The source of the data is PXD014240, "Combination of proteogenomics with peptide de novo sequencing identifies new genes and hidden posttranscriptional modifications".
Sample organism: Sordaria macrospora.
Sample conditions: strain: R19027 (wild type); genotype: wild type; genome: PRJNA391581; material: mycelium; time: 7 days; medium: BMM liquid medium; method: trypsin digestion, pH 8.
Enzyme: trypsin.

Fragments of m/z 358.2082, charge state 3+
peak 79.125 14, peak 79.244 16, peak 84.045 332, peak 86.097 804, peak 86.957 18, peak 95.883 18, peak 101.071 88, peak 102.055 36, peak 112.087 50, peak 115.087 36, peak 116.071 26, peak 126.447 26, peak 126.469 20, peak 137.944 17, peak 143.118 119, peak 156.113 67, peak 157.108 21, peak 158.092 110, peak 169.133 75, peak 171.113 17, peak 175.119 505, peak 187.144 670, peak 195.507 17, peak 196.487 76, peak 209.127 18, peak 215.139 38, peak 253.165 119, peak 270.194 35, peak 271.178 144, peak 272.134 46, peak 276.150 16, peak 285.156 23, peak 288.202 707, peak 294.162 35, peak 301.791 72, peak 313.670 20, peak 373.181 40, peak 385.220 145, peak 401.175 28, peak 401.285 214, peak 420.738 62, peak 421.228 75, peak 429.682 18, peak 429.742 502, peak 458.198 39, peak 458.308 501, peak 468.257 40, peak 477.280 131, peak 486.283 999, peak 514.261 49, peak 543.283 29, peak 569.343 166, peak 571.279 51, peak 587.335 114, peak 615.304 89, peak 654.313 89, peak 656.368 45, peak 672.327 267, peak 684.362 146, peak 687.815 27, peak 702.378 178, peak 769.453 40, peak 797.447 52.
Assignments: 175.12 -> y1 +R, 288.20 -> y2 +L, 401.29 -> y3 +L, 458.31 -> y4 +G, 702.38 -> y6 +DE, 429.74 -> y7++ +R, 486.28 -> y8++ +L, 215.14 -> b2 +TL, 615.30 -> b5 +RDE, 672.33 -> b6 +G, 157.11 -> y1-H2O, 158.09 -> y1-NH3, 270.19 -> y2-H2O, 271.18 -> y2-NH3, 569.34 -> y5-H2O, 684.36 -> y6-H2O, 420.74 -> y7-H2O++, 421.23 -> y7-NH3++, 477.28 -> y8-H2O++, 468.26 -> b4-H2O, 654.31 -> b6-H2O, 187.14 -> a2, 143.12 -> int(GL-CO), 171.11 -> int(GL), 272.13 -> int(RD), 385.22 -> int(LRD), 401.18 -> int(RDE), 458.20 -> int(RDEG), 514.26 -> int(LRDE), 84.05 -> immonium E-H2O, 86.10 -> immonium L/I, 102.06 -> immonium E, 112.09 -> immonium R-NH3
Sequence: TLRDEGLLR (99%)
Bond coverage: 7 of 8 | Species: Sordaria macrospora | Stretches of unproven order: D4-E5